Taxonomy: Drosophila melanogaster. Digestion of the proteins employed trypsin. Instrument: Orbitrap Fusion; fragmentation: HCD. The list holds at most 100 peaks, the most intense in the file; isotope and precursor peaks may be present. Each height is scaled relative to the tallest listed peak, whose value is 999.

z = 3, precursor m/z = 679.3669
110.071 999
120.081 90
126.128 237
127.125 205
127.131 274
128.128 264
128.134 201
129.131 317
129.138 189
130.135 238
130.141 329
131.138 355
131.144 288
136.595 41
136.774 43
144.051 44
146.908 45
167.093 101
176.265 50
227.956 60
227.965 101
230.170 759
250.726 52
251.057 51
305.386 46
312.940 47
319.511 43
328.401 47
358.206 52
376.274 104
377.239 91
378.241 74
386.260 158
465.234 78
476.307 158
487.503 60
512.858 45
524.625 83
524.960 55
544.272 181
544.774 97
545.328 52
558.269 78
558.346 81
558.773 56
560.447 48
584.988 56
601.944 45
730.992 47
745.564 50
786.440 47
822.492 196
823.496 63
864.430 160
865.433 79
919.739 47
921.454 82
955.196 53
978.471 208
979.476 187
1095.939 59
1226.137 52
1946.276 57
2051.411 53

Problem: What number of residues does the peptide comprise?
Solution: 15 residues in total.

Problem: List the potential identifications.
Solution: [TMT6plex]-FVSEGDGGHVK[TMT6plex]PTTF
Confidence: confident, 99%

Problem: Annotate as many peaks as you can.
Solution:
465.234,y4
822.492,y5
377.239,b1
476.307,b2
864.430,b6
921.454,b7
978.471,b8
558.269,b9^2
786.440,b11^2
545.328,b3-H2O
110.071,immonium H
120.081,immonium F
230.170,whole tag
126.128,tag reporter
127.125,tag reporter
127.131,tag reporter
128.128,tag reporter
128.134,tag reporter
129.131,tag reporter
129.138,tag reporter
130.135,tag reporter
130.141,tag reporter
131.138,tag reporter
131.144,tag reporter
558.773,b9^2 13C
823.496,y5 13C
865.433,b6 13C
979.476,b8 13C

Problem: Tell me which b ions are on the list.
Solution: b1, b2, b6, b7, b8, b9 and b11.

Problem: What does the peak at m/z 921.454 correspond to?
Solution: At m/z 921.454 the ion is b7, which denotes the first 7 residues (FVSEGDG), charge 1+.

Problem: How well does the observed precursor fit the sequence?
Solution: The m/z should be 679.3666 in theory, so the error is +0.4 ppm.